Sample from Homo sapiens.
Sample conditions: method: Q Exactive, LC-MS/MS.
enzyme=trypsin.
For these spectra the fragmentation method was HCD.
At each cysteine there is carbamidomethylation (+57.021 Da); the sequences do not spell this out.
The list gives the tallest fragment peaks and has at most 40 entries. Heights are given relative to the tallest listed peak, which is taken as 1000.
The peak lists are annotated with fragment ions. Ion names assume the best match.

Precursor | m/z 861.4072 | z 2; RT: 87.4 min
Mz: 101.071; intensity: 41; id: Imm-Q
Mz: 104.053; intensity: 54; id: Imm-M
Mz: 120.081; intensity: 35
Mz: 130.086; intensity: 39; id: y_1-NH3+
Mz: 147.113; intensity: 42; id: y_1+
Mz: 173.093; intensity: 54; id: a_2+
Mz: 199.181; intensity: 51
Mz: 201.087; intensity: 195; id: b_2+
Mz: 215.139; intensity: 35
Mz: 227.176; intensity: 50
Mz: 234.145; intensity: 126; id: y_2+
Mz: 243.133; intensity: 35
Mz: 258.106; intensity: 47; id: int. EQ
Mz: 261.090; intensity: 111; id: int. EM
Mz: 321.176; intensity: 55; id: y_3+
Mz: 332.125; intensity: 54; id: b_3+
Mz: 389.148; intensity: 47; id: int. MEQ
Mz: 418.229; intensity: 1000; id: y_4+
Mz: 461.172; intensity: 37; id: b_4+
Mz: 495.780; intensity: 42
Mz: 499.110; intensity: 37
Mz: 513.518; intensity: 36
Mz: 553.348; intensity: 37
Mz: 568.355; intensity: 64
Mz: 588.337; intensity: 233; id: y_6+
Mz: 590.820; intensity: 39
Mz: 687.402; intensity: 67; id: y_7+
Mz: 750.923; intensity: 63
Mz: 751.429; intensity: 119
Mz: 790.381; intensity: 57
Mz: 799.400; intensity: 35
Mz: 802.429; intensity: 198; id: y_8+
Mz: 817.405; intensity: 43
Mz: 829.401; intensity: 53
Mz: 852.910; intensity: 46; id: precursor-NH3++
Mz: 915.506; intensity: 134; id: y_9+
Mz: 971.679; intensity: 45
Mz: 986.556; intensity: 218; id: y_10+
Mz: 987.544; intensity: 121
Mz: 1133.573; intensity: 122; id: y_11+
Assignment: AEMEQM[Oxidation]ALDVGLPSSK, 99%
Intensity explained: 75%; Cleavages seen: 13 of 15; Protein: Phospholipid-transporting ATPase ABCA1 (ABCA1, O95477); Location: 1010-1025; Taxon: Homo sapiens; Order not shown by the fragments: A1-E2, G11-L12